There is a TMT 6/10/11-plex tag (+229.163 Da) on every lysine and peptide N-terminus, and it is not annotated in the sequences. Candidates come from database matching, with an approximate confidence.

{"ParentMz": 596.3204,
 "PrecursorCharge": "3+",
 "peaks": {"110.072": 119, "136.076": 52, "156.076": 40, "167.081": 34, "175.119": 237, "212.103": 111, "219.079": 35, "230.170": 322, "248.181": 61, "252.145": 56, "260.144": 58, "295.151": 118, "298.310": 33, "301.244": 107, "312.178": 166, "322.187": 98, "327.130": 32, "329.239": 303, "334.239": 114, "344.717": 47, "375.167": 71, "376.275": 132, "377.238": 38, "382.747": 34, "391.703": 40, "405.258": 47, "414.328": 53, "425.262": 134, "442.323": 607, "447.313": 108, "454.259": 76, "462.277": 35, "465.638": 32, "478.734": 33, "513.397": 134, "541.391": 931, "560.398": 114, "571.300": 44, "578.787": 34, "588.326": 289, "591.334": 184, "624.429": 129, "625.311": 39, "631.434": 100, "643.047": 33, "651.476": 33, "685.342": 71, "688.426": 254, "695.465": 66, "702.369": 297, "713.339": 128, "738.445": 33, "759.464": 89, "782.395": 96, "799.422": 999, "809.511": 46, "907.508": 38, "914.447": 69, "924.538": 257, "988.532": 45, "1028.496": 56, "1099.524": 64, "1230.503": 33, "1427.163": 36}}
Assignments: 110.072 imm(H), 136.076 imm(Y), 175.119 y1, 212.103 int(PN), 219.079 int(M[Oxidation]A), 230.170 intact tag, 295.151 y2-NH3, 301.244 a1, 312.178 y2, 327.130 int(NDP), 329.239 b1, 375.167 int(PNY), 391.703 y6-NH3++, 414.328 a2, 425.262 y3, 442.323 b2, 513.397 a3, 541.391 b3, 571.300 y4-NH3, 588.326 y4, 624.429 b4-CH4SO, 625.311 int(PNYLH), 685.342 y5-NH3, 688.426 b4, 695.465 b5-CH4SO, 702.369 y5, 759.464 b5, 782.395 y6-NH3, 799.422 y6, 809.511 b6-CH4SO, 914.447 y7, 924.538 b7-CH4SO, 988.532 b7, 1028.496 y8, 1099.524 y9
Peptide matches:
#1 VLVM[Oxidation]ANDPNYLHR - 0.99
Elemental formula: C76[13C]4H128N21[15N]O22S
Theoretical neutral mass: 1785.9399 Da
Mass error: -0.3 ppm
Share of listed intensity explained: 78%
Cleavages seen: 12 of 12
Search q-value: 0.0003
From protein: Protein phosphatase 2 scaffold subunit Abeta (PPP2R1B, A0A8I3MIK6)
Protein positions: 612-624
Observed mass: 1785.939 Da
Order taken from the database: none

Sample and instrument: The specimen is from Canis lupus familiaris. Cleavage enzyme: trypsin. Mass spectrometer: Orbitrap Fusion Lumos.